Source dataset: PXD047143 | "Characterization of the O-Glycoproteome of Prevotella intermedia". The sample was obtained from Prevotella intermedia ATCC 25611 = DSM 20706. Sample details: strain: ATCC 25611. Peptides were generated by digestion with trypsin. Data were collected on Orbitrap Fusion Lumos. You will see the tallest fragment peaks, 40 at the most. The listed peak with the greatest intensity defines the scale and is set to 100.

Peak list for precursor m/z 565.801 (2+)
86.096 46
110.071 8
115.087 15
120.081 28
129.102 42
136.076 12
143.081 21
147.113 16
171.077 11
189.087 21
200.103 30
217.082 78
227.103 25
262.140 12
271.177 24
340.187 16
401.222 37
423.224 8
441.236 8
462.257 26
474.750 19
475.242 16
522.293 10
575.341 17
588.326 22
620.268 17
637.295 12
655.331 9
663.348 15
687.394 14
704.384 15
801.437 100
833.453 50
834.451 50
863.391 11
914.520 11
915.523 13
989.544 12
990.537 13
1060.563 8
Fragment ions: 147.113 = y1 +K | 262.140 = y2 +D | 462.257 = y4 +TV | 575.341 = y5 +I | 704.384 = y6 +E | 801.437 = y7 +P | 401.222 = y7(2+) | 914.520 = y8 +L | 217.082 = b2 +TD | 129.102 = y1-H2O | 189.087 = a2 | 227.103 = internal-PE | 340.187 = internal-LPE | 441.236 = internal-PEIT | 655.331 = internal-PEITVD | 86.096 = Imm-L/I
Rank 1: TDLPEITVDK, 99%
Modifications: none
Formula: C49H83N11O19
Monoisotopic mass: 1129.5867 Da
Cleavages seen: 7 of 9
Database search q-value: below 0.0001
Measured neutral mass: 1129.587 Da
Stretches of unproven order: T1-D2, T7-V8